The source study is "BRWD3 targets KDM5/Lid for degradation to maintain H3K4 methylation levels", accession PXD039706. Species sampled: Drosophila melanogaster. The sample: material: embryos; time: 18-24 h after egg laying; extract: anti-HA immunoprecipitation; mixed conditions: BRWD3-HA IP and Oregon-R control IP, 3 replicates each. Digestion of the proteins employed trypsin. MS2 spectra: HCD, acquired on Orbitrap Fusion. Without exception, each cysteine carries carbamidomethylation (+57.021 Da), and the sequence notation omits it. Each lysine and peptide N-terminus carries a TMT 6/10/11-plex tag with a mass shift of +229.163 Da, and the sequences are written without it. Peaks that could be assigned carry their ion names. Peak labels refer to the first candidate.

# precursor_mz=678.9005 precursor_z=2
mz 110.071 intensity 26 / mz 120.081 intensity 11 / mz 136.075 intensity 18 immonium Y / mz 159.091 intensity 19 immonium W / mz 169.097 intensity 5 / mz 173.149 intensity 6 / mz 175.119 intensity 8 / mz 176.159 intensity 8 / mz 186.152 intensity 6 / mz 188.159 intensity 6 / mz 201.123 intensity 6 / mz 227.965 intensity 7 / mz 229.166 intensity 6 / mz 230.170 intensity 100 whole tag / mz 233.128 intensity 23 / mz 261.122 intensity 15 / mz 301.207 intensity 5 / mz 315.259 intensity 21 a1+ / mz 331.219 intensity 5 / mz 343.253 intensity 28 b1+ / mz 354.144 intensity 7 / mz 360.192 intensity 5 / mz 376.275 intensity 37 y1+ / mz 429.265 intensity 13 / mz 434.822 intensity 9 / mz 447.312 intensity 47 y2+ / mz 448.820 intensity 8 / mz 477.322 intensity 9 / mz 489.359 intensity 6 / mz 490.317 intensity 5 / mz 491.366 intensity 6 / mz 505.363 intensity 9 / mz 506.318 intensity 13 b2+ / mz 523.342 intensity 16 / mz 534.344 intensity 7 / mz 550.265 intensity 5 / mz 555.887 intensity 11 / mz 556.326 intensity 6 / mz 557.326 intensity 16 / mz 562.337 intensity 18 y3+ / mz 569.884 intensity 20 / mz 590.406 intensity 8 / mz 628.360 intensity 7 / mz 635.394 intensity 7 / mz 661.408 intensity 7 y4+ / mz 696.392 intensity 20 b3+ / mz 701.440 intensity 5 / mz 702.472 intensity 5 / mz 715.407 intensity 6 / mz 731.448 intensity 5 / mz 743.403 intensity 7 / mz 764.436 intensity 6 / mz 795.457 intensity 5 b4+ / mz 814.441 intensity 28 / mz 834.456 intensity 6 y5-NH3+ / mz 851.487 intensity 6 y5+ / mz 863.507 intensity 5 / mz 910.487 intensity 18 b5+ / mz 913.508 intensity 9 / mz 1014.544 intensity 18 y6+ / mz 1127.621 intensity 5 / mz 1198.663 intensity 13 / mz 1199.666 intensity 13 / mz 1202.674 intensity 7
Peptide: IYW(+3.99)VDAK, probability 90%
PTMs: oxidation to kynurenine on W3
Elemental formula: C59[13C]8H103N11[15N]2O16
Calculated mass: 1355.7855 Da
Precursor mass error: +0.7 ppm
Measured neutral mass: 1355.786 Da
Order not shown by the fragments: none